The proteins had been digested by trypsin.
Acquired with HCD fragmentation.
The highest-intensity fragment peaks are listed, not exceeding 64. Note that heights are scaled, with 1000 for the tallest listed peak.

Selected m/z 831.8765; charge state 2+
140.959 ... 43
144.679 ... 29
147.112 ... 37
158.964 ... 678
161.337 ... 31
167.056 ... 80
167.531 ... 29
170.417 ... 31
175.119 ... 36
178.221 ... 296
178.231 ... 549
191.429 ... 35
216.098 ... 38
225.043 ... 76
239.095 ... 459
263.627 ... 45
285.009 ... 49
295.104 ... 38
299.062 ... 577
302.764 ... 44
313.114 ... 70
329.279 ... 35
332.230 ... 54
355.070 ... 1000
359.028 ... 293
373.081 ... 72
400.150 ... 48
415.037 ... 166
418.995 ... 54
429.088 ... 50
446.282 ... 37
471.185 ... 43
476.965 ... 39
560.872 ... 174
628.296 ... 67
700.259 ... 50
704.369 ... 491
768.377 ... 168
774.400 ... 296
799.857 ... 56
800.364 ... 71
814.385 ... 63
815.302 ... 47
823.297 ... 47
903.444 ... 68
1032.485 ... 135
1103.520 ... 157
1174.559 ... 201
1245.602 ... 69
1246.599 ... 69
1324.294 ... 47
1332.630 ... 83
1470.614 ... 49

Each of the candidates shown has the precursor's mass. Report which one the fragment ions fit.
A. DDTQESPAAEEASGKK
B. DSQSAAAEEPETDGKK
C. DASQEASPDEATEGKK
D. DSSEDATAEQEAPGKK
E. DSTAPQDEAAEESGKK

Choose B, DSQSAAAEEPETDGKK.

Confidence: 0.99
Explained peaks:
y1+ 147.112
b3-H2O+ 313.114
y3+ 332.230
b4-H2O+ 400.150
b5-H2O+ 471.185
y7+ 774.400
y8+ 903.444
y9+ 1032.485
y10+ 1103.520
y11+ 1174.559
y12+ 1245.602
y12+ 13C 1246.599
y13+ 1332.630